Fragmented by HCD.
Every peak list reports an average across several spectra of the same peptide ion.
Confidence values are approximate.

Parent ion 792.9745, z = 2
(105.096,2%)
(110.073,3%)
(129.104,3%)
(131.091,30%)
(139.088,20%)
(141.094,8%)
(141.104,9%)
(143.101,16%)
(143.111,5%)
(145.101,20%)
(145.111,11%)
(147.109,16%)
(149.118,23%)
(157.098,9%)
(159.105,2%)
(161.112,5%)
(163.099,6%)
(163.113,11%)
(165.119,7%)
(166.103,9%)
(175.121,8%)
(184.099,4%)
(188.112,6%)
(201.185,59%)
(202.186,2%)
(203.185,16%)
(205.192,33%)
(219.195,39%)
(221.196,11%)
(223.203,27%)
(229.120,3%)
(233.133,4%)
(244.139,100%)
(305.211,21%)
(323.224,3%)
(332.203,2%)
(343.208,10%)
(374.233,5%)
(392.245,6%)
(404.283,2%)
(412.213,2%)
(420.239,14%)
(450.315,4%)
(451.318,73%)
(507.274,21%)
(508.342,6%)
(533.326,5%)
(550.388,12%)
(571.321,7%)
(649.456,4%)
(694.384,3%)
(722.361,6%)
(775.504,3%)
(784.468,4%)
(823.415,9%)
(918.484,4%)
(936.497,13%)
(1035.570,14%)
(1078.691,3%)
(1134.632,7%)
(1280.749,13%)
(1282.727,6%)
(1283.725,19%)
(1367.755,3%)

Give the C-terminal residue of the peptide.
Lysine (K).

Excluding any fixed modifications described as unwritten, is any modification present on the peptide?
Yes, it bears an iTRAQ 8-plex tag on the N-terminus and an iTRAQ 8-plex tag on K9.

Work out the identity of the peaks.
  305.21 tag ion
  392.25 b1
  451.32 y1
  507.27 b2
  550.39 y2
  649.46 y3
  722.36 b4
  784.47 precursor-NH3++
  823.42 b5
  918.48 b6-H2O
  936.50 b6
  1035.57 b7
  1078.69 y7
  1134.63 b8

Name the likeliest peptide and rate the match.
1. (itraq8)-SDSQTLVVK(itraq8), firm

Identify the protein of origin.
Glutamate 5-kinase (proB, P0A7B5), residues 2 to 10.

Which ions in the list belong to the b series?
b1, b2, b4, b5, b6, b7 and b8.